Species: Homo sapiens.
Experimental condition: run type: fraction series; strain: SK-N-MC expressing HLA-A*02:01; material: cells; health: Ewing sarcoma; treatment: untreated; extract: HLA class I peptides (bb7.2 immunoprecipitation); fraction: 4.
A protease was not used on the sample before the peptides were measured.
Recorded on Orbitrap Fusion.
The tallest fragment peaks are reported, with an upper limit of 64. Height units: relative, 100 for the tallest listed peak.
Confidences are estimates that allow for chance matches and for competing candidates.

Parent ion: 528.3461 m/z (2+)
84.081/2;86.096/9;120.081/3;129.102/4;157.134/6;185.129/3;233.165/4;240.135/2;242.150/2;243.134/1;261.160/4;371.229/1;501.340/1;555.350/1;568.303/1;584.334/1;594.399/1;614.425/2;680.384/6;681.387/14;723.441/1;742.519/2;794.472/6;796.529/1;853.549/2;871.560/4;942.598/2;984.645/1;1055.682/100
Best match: ALEKIKIQL [98%]
PTMs: none | Formula: C49H90N12O13 | Mass error: +2.5 ppm | Intensity explained: 73% | Bonds covered: 6 of 8 | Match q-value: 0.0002 | Taxon: Homo sapiens
Ion assignments:
84.081/2 immonium K-NH3;86.096/9 immonium L/I;120.081/3 ?;129.102/4 ?;157.134/6 a2;185.129/3 b2;233.165/4 ?;240.135/2 ?;242.150/2 y2-H2O;243.134/1 y2-NH3;261.160/4 ?;371.229/1 ?;501.340/1 y4;555.350/1 b5;568.303/1 ?;584.334/1 ?;594.399/1 ?;614.425/2 y5;680.384/6 ?;681.387/14 ?;723.441/1 ?;742.519/2 y6;794.472/6 ?;796.529/1 b7;853.549/2 y7-H2O;871.560/4 y7;942.598/2 ?;984.645/1 y8;1055.682/100 prec